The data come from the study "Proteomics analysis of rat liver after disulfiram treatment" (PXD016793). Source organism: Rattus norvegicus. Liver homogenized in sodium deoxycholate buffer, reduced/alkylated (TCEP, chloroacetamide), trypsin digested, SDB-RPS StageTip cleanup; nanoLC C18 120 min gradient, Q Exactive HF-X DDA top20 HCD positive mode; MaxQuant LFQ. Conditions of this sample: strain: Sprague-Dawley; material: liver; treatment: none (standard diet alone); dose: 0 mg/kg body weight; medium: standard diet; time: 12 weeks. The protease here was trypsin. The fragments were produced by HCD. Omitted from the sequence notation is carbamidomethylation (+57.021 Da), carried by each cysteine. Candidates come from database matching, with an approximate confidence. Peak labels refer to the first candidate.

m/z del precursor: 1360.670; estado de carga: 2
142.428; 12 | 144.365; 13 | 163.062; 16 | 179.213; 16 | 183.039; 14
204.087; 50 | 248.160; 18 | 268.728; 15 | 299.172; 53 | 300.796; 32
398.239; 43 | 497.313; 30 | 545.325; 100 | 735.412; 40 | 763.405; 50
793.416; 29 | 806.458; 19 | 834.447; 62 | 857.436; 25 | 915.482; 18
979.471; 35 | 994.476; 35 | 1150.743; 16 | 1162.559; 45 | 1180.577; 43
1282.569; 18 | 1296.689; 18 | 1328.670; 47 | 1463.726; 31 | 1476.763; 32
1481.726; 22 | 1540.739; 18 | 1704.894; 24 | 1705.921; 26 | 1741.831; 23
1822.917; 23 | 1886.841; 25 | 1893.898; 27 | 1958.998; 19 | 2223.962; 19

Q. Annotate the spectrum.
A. 545.325 = y(5) | 834.447 = b(8) | 299.172 = b(3) | 763.405 = b(7) | 1328.670 = precursor-CH4SO++ | 1162.559 = b(11)-H2O | 1180.577 = b(11) | 398.239 = b(4) | 735.412 = a(7) | 979.471 = y(9) | 994.476 = b(9) | 1476.763 = y(14)-CH4SO | 1463.726 = b(14)-H2O | 497.313 = b(5) | 793.416 = y(7) | 1741.831 = b(16) | 1481.726 = b(14) | 915.482 = y(9)-CH4SO | 1540.739 = y(14) | 248.160 = y(2)

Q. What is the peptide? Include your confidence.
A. GLQVVEHACSVTSLM[Oxidation]LGETM[Oxidation]PSITK
How sure: 99%